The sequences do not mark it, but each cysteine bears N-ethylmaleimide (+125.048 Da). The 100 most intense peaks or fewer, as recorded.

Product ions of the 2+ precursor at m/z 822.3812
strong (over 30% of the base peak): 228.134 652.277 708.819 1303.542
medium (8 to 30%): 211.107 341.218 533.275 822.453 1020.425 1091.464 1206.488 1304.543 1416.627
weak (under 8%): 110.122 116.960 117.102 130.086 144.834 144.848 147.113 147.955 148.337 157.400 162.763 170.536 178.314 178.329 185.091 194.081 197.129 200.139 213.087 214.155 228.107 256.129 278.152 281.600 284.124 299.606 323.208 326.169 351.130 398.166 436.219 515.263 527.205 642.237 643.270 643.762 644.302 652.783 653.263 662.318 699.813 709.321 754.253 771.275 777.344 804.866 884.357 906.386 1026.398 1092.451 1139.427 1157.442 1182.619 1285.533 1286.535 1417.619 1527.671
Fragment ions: 130.086 is y1-NH3, 147.113 is y1, 185.091 is PD-CO internal, 200.139 is a2, 211.107 is b2-NH3, 213.087 is PD internal, 228.134 is b2, 256.129 is PGT internal, 278.152 is y2, 284.124 is PDA internal, 323.208 is b3-H2O, 326.169 is LPD internal, 341.218 is b3, 398.166 is PDAN internal, 436.219 is y4, 515.263 is y5-H2O, 527.205 is PDANE internal, 533.275 is y5, 642.237 is PDANED internal, 643.270 is y12-H2O++, 643.762 is y12-NH3++, 644.302 is y6-H2O, 652.277 is y12++, 652.783 is y12++ 13C, 662.318 is y6, 699.813 is y13-H2O++, 708.819 is y13++, 709.321 is y13++ 13C, 777.344 is y7, 906.386 is y8, 1020.425 is y9, 1091.464 is y10, 1206.488 is y11, 1285.533 is y12-H2O, 1286.535 is y12-H2O 13C, 1303.542 is y12, 1304.543 is y12 13C, 1416.627 is y13, 1417.619 is y13 13C, 1527.671 is y14-NH3
Assignment: VQLPDANEDEPGTMK
How sure: 0.99
Other contenders: none
Formula: C68H110N18O27S
Calculated monoisotopic mass: 1642.7509 Da
Mass error: -1.8 ppm
Share of listed intensity explained: 86%
Observed mass: 1642.748 Da
Order not fixed by the main ion series: V1-Q2, G12-T13

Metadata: The study's record names Yarrowia lipolytica and Rhodotorula toruloides. The digest was prepared with trypsin. Method used for fragmentation: HCD.